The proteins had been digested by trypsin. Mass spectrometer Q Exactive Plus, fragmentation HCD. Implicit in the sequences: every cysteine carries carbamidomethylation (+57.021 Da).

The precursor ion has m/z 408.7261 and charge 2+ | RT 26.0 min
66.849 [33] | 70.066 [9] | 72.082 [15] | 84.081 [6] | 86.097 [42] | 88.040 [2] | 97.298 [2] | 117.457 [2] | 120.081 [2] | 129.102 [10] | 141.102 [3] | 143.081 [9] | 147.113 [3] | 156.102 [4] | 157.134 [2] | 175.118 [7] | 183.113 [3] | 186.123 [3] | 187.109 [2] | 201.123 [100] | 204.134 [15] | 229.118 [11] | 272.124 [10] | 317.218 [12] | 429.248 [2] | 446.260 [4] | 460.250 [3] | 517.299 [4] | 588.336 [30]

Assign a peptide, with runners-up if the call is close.
1. DIAAELGK [99%]

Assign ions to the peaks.
201.123: a2 | 86.097: immonium L/I | 588.336: y6 | 204.134: y2 | 317.218: y3 | 229.118: b2 | 129.102: y1-H2O | 272.124: internal AAE | 143.081: internal AA | 84.081: immonium K-NH3 | 517.299: y5 | 446.260: y4 | 186.123: y2-H2O | 147.113: y1 | 88.040: a1 | 187.109: y2-NH3

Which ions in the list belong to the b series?
b2.

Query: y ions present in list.
y1, y2, y3, y4, y5 and y6.